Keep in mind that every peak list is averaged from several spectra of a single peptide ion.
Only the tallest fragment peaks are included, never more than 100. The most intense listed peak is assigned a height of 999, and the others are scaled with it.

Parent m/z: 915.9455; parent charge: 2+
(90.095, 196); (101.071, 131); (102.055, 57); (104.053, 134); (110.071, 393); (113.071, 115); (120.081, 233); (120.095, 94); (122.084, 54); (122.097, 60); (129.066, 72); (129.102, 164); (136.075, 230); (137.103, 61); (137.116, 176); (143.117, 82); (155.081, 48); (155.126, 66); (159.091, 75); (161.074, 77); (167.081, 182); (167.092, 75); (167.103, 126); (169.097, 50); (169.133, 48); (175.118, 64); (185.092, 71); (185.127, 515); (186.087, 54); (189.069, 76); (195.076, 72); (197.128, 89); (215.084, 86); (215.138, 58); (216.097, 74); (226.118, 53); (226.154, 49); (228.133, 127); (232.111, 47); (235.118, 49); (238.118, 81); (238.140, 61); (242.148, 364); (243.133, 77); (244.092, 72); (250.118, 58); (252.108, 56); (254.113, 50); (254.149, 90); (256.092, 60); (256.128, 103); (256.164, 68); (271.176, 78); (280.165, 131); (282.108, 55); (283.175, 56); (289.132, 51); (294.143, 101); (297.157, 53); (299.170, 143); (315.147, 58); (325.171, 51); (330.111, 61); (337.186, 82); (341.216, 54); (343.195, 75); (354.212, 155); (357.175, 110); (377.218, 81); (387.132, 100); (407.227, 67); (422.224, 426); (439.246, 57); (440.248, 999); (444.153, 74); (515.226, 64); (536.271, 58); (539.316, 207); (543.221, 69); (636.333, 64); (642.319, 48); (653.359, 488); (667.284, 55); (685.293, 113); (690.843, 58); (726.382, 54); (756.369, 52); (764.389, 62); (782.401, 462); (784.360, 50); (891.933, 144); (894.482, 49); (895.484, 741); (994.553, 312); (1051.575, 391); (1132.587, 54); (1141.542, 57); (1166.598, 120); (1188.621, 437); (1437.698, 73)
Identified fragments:
- b(2) +AG, 129.066
- b(3) +L, 242.148
- b(4) +G, 299.170
- a(2), 101.071
- a(4), 271.176
- immonium E, 102.055
- immonium M, 104.053
Sequence: AGLGMM(cam)DGVLENVPSAR(cam) - 50%; alternatively AGLGM(cam)MDGVLENVPSAR(cam) - 5%; alternatively none of these - 45%
Too few site-determining ions to place the modification firmly.

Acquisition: The origin of the sample is Escherichia coli. Ions fragmented via HCD.